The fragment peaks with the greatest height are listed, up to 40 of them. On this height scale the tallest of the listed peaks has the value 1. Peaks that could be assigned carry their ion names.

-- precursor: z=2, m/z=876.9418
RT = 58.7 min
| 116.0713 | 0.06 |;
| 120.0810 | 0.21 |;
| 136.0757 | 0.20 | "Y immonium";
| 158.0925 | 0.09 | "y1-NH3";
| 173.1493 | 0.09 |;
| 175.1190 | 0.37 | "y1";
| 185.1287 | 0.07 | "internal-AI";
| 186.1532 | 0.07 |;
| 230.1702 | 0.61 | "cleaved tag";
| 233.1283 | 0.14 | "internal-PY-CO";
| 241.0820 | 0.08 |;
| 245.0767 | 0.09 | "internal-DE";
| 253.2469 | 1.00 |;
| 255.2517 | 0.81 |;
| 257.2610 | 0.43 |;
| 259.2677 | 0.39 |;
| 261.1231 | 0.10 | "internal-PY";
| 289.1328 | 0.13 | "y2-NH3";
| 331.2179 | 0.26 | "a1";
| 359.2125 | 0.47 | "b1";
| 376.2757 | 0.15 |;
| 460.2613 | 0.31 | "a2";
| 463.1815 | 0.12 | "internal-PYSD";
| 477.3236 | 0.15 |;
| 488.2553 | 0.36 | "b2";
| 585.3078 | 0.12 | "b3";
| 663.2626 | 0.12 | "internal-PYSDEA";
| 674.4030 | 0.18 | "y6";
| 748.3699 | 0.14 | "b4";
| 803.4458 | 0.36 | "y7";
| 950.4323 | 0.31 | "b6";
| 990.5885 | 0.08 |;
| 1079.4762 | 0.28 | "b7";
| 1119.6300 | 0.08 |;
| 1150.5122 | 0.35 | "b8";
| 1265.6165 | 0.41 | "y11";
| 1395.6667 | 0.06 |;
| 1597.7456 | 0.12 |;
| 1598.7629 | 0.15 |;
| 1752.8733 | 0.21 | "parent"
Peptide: (+229.16)-EEPYSDEAIALMR
ID confidence: very strong, 99%
Elemental formula: C73[13C]4H122N17[15N]O26S
Calculated mass: 1751.8603 Da
Residues the ladder does not order: S5-D6, I9-M12

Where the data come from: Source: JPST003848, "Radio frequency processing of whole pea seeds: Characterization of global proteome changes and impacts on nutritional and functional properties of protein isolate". Species of origin: Lathyrus oleraceus subsp. oleraceus. Conditions of this sample: material: seed protein isolate. For digestion, trypsin was used. What were the spectra measured on? Q Exactive.